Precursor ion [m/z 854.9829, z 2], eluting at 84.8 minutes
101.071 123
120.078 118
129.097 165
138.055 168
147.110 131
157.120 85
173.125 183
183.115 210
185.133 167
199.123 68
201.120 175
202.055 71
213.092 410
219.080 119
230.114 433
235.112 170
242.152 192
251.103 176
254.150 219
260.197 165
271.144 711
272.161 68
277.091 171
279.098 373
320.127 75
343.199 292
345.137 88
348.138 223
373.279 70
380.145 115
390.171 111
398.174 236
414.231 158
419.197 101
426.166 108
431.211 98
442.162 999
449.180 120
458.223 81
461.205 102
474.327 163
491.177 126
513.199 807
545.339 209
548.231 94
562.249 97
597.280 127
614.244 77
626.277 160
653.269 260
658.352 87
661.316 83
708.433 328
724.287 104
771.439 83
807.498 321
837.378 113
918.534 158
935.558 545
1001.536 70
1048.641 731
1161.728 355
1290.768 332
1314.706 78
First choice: VTAM[Oxidation]ELLQVYATILK [99%]
Formula: C78H133N17O23S | Theoretical neutral mass: 1707.9481 Da | Explained intensity: 34% | Cleavages seen: 11 of 14 | Observed mass: 1707.951 Da | Residues whose order the peaks leave open: V1-T2, Y10-A11, L14-K15
Fragment annotation:
- imm(Q), 101.071
- b2-H2O, 183.115
- b2, 201.120
- b3-H2O, 254.150
- y2, 260.197
- b3, 272.161
- TAM[Oxidation] internal, 320.127
- y3, 373.279
- M[Oxidation]EL internal, 390.171
- b4, 419.197
- AM[Oxidation]EL internal, 461.205
- y4, 474.327
- b6, 661.316
- y6, 708.433
- y7, 807.498
- y8-NH3, 918.534
- y8, 935.558
- b9, 1001.536
- y9, 1048.641
- y10, 1161.728
- y11, 1290.768

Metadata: Digestion was done with trypsin.